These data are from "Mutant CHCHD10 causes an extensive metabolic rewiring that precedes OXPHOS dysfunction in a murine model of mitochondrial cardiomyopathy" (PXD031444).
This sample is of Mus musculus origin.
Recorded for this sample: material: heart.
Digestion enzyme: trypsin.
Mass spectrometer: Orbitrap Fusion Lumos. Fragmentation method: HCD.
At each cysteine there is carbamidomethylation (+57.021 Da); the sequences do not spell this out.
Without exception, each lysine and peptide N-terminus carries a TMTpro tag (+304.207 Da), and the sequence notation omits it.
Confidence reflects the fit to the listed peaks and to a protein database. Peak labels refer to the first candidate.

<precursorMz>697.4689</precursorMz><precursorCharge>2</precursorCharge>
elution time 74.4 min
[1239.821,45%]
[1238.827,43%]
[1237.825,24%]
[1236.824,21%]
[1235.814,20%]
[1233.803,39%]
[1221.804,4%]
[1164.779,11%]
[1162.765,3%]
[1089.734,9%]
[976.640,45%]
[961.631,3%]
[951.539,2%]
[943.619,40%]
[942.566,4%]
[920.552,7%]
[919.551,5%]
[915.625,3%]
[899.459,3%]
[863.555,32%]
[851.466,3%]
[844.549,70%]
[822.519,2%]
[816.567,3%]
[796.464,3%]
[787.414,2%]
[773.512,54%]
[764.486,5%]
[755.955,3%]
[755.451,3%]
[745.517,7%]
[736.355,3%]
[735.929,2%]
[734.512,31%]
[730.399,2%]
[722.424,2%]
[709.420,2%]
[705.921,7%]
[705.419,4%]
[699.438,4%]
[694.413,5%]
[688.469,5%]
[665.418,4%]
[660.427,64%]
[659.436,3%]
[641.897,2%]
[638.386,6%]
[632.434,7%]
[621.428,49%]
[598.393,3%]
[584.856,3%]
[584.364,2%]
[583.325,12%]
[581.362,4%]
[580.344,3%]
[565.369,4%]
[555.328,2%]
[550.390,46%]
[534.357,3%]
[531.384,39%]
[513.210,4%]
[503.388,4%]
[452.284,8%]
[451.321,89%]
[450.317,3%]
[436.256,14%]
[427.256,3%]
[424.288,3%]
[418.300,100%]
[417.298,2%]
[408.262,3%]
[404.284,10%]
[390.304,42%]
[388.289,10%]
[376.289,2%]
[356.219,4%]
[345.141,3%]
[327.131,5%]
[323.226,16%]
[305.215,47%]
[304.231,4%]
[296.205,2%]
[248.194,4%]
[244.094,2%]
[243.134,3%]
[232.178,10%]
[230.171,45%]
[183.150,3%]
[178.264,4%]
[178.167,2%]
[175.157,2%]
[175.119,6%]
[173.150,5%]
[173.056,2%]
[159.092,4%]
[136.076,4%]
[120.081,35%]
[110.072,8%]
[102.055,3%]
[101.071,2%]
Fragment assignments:
418.300: b1
451.321: y1
844.549: b5
660.427: b3
773.512: b4
621.428: y3
305.215: tag ion
550.390: y2
976.640: y6
390.304: a1
943.619: b6
531.384: b2
863.555: y5
734.512: y4
745.517: a4
632.434: a3
688.469: precursor-H2O++
503.388: a2
356.219: int(IEL)
427.256: int(IELA)
915.625: a6
243.134: int(IE)
102.055: Imm-E
Sequences that fit: {"IIELAVK": "99%"}
Modifications: only the fixed ones; Mass error: +2.2 ppm; Bonds covered: 6 of 6; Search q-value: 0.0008; Source protein: Oxidoreductase NAD-binding domain-containing protein 1 (Oxnad1, Q8VE38); Measured neutral mass: 1392.923 Da; Order not shown by the fragments: none